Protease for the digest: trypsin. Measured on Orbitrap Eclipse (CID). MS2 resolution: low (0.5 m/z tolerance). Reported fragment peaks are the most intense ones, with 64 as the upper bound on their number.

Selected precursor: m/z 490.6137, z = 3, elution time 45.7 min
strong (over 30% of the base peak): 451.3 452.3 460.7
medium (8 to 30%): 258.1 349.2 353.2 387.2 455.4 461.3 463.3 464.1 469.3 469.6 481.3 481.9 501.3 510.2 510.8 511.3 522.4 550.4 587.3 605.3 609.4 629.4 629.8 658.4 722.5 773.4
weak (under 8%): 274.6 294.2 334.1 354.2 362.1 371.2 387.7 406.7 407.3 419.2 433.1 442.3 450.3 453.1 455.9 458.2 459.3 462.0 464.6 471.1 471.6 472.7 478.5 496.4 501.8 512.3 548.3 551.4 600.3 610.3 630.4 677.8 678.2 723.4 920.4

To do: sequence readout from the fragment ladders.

The 3+ precursor at m/z 490.6137 corresponds to a neutral mass of 1468.819 Da.

Beginning at a proton (1.007), read the b ions from the N-terminus:
b1 362.1: +361.1 = G with the terminal +304.21
b2 459.3: +97.2 = P
b3 587.3: +128.0 = Q
b4 658.4: +71.1 = A
b5 773.4: +115.0 = D
b6 920.4: +147.0 = perhaps F, or M(+15.99)
How far from the last b ion to MH+ minus water? 531.4 = a gap, perhaps K(+304.21) + V

Together the steps give [TMTpro]-GPQAD<gap 147.0><gap 531.4>, with each open stretch written as its mass.

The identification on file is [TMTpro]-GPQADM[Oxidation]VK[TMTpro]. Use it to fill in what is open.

The gap of 147.0 is M[Oxidation], calculated 147.035.
The gap of 531.4 is VK[TMTpro], calculated 531.371.
Calculated mass 1468.820 Da; observed 1468.819 Da.

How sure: 99%
Peak labels:
- b6 2+, 460.7
- y1, 451.3
- y1 M+1, 452.3
- b7 2+, 510.2
- y2, 550.4
- b3, 587.3
- b5 2+, 387.2
- b4, 658.4
- y3 2+, 349.2
- b7-H2O 2+, 501.3
- b5, 773.4
- y4 2+, 406.7
- b2, 459.3
- y2 M+1, 551.4
- b6, 920.4
- b1, 362.1